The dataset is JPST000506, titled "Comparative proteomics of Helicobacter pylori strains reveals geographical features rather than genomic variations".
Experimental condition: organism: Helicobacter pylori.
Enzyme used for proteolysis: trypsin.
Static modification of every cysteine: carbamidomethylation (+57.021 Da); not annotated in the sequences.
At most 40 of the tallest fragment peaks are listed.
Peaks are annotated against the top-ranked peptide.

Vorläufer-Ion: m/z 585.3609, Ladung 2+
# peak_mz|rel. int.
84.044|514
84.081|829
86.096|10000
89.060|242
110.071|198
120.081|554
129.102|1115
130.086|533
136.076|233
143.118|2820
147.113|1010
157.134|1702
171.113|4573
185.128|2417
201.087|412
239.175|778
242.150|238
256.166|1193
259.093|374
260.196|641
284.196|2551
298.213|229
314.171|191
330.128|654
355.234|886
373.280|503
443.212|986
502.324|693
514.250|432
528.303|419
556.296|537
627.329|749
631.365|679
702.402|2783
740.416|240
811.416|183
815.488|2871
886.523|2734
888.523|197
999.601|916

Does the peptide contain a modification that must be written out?
No modifications to list.

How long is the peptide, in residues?
11 residues in total.

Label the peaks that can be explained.
86.10 is L/I immonium, 171.11 is b2, 815.49 is y7, 143.12 is a2, 702.40 is y6, 886.52 is y8, 284.20 is b3, 185.13 is internal AL, 157.13 is internal AL-28, 256.17 is internal ALA, 129.10 is y1-18, 147.11 is y1, 443.21 is internal LAEE, 999.60 is y9, 355.23 is b4, 84.08 is K-17 immonium, 502.32 is y4, 631.37 is y5, 330.13 is internal AEE, 260.20 is y2, 130.09 is y1-17, 84.04 is E-18 immonium, 373.28 is y3, 201.09 is internal AE, 259.09 is internal EE, 298.21 is internal LAL, 314.17 is internal LAE

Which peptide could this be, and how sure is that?
VALALAEELLK (prob. 99%)